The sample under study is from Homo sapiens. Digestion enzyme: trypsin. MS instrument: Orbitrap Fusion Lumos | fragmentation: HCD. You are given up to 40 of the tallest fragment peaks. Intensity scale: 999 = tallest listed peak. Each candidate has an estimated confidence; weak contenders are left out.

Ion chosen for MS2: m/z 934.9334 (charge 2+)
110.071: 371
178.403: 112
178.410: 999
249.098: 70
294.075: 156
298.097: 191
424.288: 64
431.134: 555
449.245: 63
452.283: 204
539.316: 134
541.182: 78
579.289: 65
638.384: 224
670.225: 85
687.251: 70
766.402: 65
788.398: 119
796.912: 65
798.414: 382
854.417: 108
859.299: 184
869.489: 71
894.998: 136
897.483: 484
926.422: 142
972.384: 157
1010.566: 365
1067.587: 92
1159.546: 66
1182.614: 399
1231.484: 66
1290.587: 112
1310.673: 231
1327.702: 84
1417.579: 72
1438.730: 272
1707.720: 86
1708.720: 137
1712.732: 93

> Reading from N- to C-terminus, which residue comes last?
D, that is, aspartate.

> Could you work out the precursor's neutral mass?
The expression (m/z − 1.00728) × 2 evaluates to 1867.852 Da.

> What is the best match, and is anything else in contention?
[+304.2071]-FSVC[+57.0215]VLGDQQHC[+57.0215]D
Estimated confidence: 99%
Lower-ranked matches: none found

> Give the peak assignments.
imm. H = 110.071, y2 = 294.075, internal-HC[+57.0215] = 298.097, a1 = 424.288, y3 = 431.134, b1 = 452.283, b2 = 539.316, y4-H2O = 541.182, b3 = 638.384, y5-NH3 = 670.225, y5 = 687.251, b11 2+ = 788.398, b4 = 798.414, y7 = 859.299, a5 = 869.489, b5 = 897.483, prec-NH3 2+ = 926.422, y8 = 972.384, b6 = 1010.566, b7 = 1067.587, b8 = 1182.614, y10 = 1231.484, b9 = 1310.673, y12 = 1417.579, b10 = 1438.730

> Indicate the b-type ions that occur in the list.
b1, b2, b3, b4, b5, b6, b7, b8, b9, b10 and b11.

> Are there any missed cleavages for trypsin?
No missed sites.